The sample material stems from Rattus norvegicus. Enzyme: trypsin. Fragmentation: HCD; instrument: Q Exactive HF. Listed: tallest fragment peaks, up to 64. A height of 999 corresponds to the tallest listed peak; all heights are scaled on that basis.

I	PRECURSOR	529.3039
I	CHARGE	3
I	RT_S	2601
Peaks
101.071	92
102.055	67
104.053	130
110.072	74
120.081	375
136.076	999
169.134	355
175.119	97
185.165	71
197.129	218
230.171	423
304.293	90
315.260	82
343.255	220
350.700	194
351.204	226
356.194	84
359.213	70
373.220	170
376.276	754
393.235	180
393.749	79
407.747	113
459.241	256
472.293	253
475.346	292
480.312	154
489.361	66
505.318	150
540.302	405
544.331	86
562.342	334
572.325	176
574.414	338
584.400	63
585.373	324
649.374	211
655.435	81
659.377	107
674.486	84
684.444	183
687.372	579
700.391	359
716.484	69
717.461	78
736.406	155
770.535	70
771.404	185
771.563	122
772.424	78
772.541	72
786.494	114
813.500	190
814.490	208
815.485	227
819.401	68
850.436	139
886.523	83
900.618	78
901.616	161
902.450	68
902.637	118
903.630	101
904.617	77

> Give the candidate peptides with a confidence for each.
1. [+229.1629]-DNIQAMVIVPTR [0.99]

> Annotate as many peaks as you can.
101.071 is immonium Q, 104.053 is immonium M, 175.119 is y1, 230.171 is tag ion, 356.194 is y3-NH3, 373.220 is y3, 459.241 is b2, 472.293 is y4, 544.331 is a3, 572.325 is b3, 585.373 is y5, 684.444 is y6, 700.391 is b4, 815.485 is y7, 886.523 is y8, 902.450 is b6

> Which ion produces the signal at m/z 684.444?
m/z 684.444 is identified as y6, representing the last 6 residues (VIVPTR), charge 1+.

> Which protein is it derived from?
Probable ATP-dependent RNA helicase DDX6 (Ddx6, D3ZD73), residues 163 to 174.

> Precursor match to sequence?
With a calculated m/z of 529.3026, the error comes to +2.4 ppm.